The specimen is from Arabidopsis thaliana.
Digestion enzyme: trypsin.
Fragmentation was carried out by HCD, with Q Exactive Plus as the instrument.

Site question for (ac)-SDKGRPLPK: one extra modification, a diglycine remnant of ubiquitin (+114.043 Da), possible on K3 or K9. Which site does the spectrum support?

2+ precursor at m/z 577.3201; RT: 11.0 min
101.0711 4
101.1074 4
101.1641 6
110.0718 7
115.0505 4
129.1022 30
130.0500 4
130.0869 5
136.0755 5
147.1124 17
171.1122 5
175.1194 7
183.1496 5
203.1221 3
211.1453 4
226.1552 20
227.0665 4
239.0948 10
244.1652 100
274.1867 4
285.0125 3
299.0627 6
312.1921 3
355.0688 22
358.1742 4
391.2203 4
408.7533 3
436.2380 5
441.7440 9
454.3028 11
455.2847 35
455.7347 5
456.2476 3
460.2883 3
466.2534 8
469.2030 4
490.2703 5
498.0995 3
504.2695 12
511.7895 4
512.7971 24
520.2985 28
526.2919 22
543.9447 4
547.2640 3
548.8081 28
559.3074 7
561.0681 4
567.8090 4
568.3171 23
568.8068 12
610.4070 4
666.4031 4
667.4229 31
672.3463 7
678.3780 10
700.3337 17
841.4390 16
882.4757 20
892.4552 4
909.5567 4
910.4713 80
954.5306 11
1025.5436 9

When tested against y2 at 244.1652, y6 at 667.4229 and b7 at 910.4713, the placement at K3 holds and the placement at K9 does not. The site is K3, and the peptide is written (ac)-SDK(gg)GRPLPK.

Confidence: very strong, 99%
Peak labels: 147.1124: y1 | 244.1652: y2 | 454.3028: y4 | 610.4070: y5 | 667.4229: y6 | 909.5567: y7 | 455.2847: y7(2+) | 512.7971: y8(2+) | 130.0500: b1 | 700.3337: b5 | 910.4713: b7 | 455.7347: b7(2+) | 504.2695: b8(2+) | 129.1022: y1-H2O | 130.0869: y1-NH3 | 226.1552: y2-H2O | 227.0665: b2-H2O | 469.2030: b3-H2O | 892.4552: b7-H2O | 882.4757: a7 | 568.3171: precursor-H2O(2+) | 568.8068: precursor-NH3(2+) | 183.1496: int PL-CO | 211.1453: int PL | 358.1742: int DK(gg) | 101.1074: imm. K